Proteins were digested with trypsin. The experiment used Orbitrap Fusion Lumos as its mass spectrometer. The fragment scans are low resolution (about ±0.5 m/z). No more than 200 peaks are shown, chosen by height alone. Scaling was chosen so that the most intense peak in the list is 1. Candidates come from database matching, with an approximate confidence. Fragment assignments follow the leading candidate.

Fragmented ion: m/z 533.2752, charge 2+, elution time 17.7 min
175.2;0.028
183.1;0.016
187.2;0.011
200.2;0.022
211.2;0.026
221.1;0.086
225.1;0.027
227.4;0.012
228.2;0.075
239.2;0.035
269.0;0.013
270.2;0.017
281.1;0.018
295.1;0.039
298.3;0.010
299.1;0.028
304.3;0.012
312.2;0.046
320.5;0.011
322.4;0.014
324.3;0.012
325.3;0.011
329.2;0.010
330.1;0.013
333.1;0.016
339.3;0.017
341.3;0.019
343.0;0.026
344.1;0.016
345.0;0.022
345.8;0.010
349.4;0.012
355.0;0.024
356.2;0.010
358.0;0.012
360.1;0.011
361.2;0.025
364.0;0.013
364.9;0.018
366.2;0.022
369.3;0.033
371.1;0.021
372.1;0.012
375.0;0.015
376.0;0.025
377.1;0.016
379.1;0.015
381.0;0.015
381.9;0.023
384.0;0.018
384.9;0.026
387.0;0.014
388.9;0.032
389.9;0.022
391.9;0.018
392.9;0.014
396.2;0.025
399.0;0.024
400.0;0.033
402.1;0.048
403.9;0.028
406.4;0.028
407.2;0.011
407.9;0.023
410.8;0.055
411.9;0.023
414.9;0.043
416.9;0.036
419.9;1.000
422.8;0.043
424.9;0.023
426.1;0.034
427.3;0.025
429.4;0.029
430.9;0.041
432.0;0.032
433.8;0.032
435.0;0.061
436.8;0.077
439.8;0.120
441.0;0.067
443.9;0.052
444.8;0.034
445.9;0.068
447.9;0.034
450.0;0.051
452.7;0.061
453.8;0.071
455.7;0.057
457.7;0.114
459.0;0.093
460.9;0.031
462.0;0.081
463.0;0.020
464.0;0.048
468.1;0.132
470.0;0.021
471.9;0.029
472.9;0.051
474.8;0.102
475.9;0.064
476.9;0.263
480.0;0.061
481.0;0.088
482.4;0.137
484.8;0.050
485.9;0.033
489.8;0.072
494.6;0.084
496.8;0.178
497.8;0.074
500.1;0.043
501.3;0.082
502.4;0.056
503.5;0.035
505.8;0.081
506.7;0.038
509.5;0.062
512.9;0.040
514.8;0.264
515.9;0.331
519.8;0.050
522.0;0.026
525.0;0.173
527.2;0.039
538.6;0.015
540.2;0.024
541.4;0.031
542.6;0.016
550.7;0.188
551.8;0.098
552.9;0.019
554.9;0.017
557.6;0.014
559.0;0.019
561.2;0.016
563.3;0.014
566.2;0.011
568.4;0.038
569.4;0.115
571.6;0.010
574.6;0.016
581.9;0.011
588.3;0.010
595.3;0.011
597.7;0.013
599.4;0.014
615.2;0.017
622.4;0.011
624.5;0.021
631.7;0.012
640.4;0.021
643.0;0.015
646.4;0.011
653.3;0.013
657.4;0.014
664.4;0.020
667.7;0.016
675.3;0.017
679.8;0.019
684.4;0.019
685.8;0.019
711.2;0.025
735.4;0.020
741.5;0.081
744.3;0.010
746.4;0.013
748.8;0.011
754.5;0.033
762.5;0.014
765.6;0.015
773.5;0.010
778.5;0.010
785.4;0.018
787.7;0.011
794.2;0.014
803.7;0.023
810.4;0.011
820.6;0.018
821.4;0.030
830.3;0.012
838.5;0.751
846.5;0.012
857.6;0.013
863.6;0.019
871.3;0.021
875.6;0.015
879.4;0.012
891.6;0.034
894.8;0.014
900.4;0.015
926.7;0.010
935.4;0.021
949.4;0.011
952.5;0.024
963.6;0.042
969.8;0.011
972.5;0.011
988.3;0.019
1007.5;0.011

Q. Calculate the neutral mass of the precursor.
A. That works out to 1064.536 Da: (m/z − 1.00728) × 2.

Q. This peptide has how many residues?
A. Residues: 9.

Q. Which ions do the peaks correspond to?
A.
- 175.2: y1 +R
- 312.2: y2 +H
- 569.4: y4 +KE
- 741.5: y6 +GD
- 838.5: y7 +P
- 419.9: y7^2
- 952.5: y8 +N
- 476.9: y8^2
- 228.2: b2 +IN
- 891.6: b8
- 821.4: y7-NH3
- 211.2: b2-NH3
- 200.2: a2

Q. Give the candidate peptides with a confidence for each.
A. INPGDKEHR
Certainty: 99%